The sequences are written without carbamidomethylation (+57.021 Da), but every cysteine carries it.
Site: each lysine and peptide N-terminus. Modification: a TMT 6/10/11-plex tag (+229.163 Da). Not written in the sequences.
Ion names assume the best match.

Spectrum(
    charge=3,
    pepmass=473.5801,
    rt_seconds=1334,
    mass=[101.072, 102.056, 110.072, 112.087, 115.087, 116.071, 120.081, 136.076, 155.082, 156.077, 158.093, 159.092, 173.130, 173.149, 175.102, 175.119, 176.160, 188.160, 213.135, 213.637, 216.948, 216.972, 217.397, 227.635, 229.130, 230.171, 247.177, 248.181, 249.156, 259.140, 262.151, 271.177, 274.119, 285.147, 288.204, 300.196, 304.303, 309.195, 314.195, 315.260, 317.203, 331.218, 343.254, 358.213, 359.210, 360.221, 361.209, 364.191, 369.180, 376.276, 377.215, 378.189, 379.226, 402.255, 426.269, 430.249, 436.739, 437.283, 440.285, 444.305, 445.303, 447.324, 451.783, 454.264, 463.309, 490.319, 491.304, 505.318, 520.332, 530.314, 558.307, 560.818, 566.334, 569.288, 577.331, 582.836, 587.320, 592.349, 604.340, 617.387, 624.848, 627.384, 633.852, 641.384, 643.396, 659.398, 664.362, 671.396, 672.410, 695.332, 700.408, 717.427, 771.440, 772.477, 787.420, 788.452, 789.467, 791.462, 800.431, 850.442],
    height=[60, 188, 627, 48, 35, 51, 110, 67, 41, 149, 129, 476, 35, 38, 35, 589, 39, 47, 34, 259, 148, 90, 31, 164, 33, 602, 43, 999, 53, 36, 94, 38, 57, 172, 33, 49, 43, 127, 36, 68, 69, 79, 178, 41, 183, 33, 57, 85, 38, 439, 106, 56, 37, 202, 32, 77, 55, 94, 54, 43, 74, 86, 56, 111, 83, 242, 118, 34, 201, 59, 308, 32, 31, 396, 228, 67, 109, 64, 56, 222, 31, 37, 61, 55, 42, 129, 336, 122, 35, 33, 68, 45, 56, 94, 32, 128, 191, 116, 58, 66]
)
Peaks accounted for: y1 175.12; y3 377.22; y5 577.33; y6 664.36; y7 850.44; b1 317.20; b2 454.26; b2^2 227.64; b3 569.29; b3^2 285.15; b4^2 378.19; y1-NH3 158.09; y2-NH3 259.14; b4-H2O^2 369.18; a2 426.27; H immonium 110.07; R-NH3 immonium 112.09; W immonium 159.09; tag ion 230.17
Peptide call: SHDWSSLTTR
Certainty: very high
Elemental formula: C58[13C]4H96N17[15N]O20 | Theoretical neutral mass: 1417.7153 Da | Explained intensity: 35% | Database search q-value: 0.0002 | Protein: Cullin-7 (Cul7, D3ZEF4) | Residues: 1101-1110 | Residues whose order the peaks leave open: S6-L7

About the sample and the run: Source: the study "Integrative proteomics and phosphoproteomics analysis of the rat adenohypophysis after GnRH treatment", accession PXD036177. The biological material was derived from Rattus norvegicus. Conditions of this sample: material: adenohypophysis; multiplexed conditions: negative control and GnRH (gonadorelin) treated. Cleavage enzyme: trypsin. Note that the data were acquired on Q Exactive HF with HCD fragmentation.